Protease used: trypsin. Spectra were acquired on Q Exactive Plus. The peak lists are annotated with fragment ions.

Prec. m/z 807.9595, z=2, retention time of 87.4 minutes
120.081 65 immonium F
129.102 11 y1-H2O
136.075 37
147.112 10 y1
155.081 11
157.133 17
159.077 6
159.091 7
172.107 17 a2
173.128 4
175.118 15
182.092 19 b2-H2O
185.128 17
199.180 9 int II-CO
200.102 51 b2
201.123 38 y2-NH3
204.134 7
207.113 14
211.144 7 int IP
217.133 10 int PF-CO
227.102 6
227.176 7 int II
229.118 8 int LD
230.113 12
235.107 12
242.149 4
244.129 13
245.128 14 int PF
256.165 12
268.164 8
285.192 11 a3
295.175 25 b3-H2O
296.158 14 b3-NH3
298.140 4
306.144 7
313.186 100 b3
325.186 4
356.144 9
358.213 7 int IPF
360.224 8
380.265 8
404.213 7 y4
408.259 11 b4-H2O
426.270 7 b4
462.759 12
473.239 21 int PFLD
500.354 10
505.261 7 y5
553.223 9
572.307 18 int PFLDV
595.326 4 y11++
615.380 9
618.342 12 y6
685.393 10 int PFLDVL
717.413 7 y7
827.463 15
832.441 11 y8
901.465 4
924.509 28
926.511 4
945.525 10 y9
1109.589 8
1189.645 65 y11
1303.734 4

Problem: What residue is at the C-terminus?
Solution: K, that is, lysine.

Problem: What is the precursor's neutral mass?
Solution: Multiplying (m/z − 1.00728) by 2 gives a neutral mass of 1613.904 Da.

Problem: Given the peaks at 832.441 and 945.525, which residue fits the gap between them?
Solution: Observed difference: 113.084. Matching residue: leucine or isoleucine (L/I). Residue mass: 113.084.

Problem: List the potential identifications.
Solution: QAIIPFLDVLTDAAK
How sure: almost certain
Likely interfering peptide: ALAAYFSPPEGGDFGTLNYFANPPDDLVLR (4+), giving y1 175.118, b2 185.128, b3 256.165, y4 500.354, y5 615.380, y7 827.463, y8 924.509, y10 1109.589